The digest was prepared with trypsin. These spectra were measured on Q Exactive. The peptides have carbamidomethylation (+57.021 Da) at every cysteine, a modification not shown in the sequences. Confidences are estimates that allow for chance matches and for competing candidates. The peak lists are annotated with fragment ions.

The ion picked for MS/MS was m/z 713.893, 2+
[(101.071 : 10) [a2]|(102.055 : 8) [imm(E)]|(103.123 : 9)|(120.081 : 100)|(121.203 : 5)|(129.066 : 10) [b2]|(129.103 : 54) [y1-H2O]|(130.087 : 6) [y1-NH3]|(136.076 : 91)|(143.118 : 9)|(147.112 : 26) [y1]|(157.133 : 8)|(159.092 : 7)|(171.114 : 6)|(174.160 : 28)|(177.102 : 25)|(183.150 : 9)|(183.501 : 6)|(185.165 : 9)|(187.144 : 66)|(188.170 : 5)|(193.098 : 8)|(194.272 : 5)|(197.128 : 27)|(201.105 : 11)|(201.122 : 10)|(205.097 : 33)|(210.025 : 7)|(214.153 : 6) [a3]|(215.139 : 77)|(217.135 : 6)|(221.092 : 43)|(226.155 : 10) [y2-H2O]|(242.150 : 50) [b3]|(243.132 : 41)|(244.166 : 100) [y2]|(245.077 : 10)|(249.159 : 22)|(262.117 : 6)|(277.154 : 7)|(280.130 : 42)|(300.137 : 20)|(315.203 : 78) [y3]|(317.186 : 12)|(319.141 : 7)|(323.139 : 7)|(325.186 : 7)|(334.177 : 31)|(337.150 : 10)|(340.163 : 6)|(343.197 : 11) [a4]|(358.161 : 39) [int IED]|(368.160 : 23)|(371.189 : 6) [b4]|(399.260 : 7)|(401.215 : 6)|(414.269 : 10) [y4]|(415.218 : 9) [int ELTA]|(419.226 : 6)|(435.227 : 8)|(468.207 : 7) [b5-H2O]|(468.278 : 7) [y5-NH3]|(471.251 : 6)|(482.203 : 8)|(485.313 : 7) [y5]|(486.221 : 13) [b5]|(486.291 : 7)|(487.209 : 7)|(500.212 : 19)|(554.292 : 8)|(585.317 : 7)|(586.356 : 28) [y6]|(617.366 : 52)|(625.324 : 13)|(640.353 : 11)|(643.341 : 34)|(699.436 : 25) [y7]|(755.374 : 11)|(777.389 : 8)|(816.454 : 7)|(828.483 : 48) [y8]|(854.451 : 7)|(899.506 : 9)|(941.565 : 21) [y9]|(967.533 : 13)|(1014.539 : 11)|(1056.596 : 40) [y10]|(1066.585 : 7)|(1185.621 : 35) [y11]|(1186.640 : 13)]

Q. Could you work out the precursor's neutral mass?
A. A neutral mass of 1425.771 Da follows from (m/z − 1.00728) × 2.

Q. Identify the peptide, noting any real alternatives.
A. GAIEDIELTAVAPK
Conf.: secure

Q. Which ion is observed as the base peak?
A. mz=244.166; ion=y2; description=the last 2 residues (PK), charge 1+

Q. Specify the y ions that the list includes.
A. y1, y2, y3, y4, y5, y6, y7, y8, y9, y10 and y11.

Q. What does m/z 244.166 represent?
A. m/z 244.166 is y2: the last 2 residues (PK), charge 1+.